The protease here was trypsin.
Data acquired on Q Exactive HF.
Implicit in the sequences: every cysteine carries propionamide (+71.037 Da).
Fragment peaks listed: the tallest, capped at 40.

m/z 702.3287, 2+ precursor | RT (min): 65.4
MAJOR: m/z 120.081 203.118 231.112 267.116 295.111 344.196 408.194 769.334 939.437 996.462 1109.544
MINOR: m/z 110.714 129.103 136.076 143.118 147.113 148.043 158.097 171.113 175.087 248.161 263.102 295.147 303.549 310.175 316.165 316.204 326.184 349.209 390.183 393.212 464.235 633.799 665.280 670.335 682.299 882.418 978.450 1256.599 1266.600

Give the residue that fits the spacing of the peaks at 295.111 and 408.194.
Between the peaks lies a gap of 113.083, matching leucine or isoleucine (L/I), for which the residue mass is 113.084.

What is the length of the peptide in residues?
12 amino acid residues.

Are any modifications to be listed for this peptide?
Yes: oxidation on M1 and dioxidation on W8.

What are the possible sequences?
M(+15.99)FIGGLSW(+31.99)DTTK
Reliability: 0.90

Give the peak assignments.
y9 at 996.462 | a2 at 267.116 | b2 at 295.111 | b3 at 408.194 | y10 at 1109.544 | y6 at 769.334 | b3-CH4SO at 344.196 | y8 at 939.437 | F immonium at 120.081 | b2-CH4SO at 231.112 | y3 at 349.209 | y1-H2O at 129.103 | y5-NH3 at 665.280 | y1 at 147.113 | y9-H2O at 978.450 | internal IG-CO at 143.118 | y7 at 882.418 | internal IG at 171.113 | y5 at 682.299 | b3-H2O at 390.183 | y4 at 464.235 | y2 at 248.161

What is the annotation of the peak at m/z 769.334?
It is y6 at m/z 769.334: the last 6 residues (SWDTTK), charge 1+.

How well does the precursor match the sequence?
The error is -0.7 ppm relative to the theoretical m/z of 702.3292.